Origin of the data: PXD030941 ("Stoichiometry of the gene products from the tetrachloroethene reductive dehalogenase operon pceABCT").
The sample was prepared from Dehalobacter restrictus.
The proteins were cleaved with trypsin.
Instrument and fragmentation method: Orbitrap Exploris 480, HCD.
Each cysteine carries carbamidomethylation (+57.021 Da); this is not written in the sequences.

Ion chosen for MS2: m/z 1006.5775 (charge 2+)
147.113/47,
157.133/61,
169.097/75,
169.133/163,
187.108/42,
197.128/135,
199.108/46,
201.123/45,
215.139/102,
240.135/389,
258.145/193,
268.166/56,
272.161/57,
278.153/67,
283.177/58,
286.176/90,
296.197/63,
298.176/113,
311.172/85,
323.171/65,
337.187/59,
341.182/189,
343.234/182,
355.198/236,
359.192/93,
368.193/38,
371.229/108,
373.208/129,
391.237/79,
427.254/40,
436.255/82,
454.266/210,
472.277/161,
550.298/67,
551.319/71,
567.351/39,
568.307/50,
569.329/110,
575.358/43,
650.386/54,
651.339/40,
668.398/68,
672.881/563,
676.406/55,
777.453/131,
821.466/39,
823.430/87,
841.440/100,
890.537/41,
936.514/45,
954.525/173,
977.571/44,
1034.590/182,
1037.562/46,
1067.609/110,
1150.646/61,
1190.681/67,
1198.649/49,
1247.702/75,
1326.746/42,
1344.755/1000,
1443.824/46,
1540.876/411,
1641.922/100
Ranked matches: {"VSAITPVPGGVGSITTAILMK": "99%"}
Mods: none
Theoretical neutral mass: 2011.1387 Da
Bond coverage: 17 of 20
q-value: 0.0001
Protein: Bifunctional protein FolD (folD, A0A857DF67)
Protein positions: 252-272
Taxon: Dehalobacter restrictus
Order not fixed by the main ion series: V1-S2, G10-V11, A17-I18
Assignments:
mz,ion
147.113,y1
169.097,b2-H2O
169.133,PV-CO internal
187.108,b2
197.128,PV internal
199.108,TP internal
201.123,SI internal
215.139,IT internal
240.135,b3-H2O
258.145,b3
268.166,AIT-H2O internal
272.161,SAI internal
278.153,y2
286.176,AIT internal
298.176,TPV internal
311.172,VPGG internal
343.234,a4
359.192,GSIT internal
368.193,PGGVG internal
371.229,b4
373.208,SAIT internal
391.237,y3
454.266,b5-H2O
472.277,b5
551.319,b6-H2O
569.329,b6
575.358,y5
650.386,b7-H2O
668.398,b7
672.881,y14++
676.406,y6
777.453,y7
821.466,y17++
890.537,y8
977.571,y9
1034.590,y10
1190.681,y12
1247.702,y13
1326.746,y14-H2O
1344.755,y14
1443.824,y15
1540.876,y16
1641.922,y17